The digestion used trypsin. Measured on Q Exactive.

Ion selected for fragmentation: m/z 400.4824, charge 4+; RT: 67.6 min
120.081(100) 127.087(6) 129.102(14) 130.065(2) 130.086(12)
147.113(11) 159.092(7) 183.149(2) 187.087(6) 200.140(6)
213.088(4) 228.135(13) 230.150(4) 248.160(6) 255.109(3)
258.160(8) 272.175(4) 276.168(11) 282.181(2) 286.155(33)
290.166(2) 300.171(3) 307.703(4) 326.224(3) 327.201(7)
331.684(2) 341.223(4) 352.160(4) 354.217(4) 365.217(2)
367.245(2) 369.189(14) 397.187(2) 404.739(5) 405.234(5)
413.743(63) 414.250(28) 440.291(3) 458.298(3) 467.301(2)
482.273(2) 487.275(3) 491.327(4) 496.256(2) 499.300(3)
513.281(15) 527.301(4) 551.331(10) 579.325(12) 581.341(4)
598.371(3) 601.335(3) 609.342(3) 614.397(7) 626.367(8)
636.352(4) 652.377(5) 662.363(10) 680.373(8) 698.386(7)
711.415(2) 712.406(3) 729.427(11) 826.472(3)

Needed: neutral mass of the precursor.
Subtract 1.00728 from the m/z and multiply the result by 4: 1597.900 Da.

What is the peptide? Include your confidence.
VWINIFPDRPLTK - 99%

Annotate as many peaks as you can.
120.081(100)[immonium F] 127.087(6)[unassigned] 129.102(14)[y1-H2O] 130.065(2)[unassigned] 130.086(12)[y1-NH3]
147.113(11)[y1] 159.092(7)[immonium W] 183.149(2)[unassigned] 187.087(6)[unassigned] 200.140(6)[internal IN-CO]
213.088(4)[internal PD] 228.135(13)[internal IN] 230.150(4)[y2-H2O] 248.160(6)[y2] 255.109(3)[unassigned]
258.160(8)[a2] 272.175(4)[internal WI-CO] 276.168(11)[y7(3+)] 282.181(2)[unassigned] 286.155(33)[b2]
290.166(2)[unassigned] 300.171(3)[internal WI] 307.703(4)[y5(2+)] 326.224(3)[unassigned] 327.201(7)[unassigned]
331.684(2)[unassigned] 341.223(4)[internal INI] 352.160(4)[unassigned] 354.217(4)[unassigned] 365.217(2)[y6(2+)]
367.245(2)[internal RPL] 369.189(14)[internal PDR] 397.187(2)[unassigned] 404.739(5)[y7-H2O(2+)] 405.234(5)[y7-NH3(2+)]
413.743(63)[y7(2+)] 414.250(28)[y7(2+) iso1] 440.291(3)[y4-H2O] 458.298(3)[y4] 467.301(2)[unassigned]
482.273(2)[internal DRPL] 487.275(3)[y8(2+)] 491.327(4)[unassigned] 496.256(2)[b4-NH3] 499.300(3)[unassigned]
513.281(15)[b4] 527.301(4)[internal WINI] 551.331(10)[unassigned] 579.325(12)[internal PDRPL] 581.341(4)[unassigned]
598.371(3)[a5] 601.335(3)[unassigned] 609.342(3)[b5-NH3] 614.397(7)[y5] 626.367(8)[b5]
636.352(4)[unassigned] 652.377(5)[unassigned] 662.363(10)[unassigned] 680.373(8)[internal PDRPLT] 698.386(7)[unassigned]
711.415(2)[y6-H2O] 712.406(3)[y6-NH3] 729.427(11)[y6] 826.472(3)[y7]

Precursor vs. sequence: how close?
Taking 400.4818 as the calculated m/z, the error equals +1.5 ppm.

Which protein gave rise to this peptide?
Large ribosomal subunit protein uL16 (rplP, P9WHD5), residues 64 to 76.

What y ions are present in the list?
y1, y2, y4, y5, y6, y7 and y8.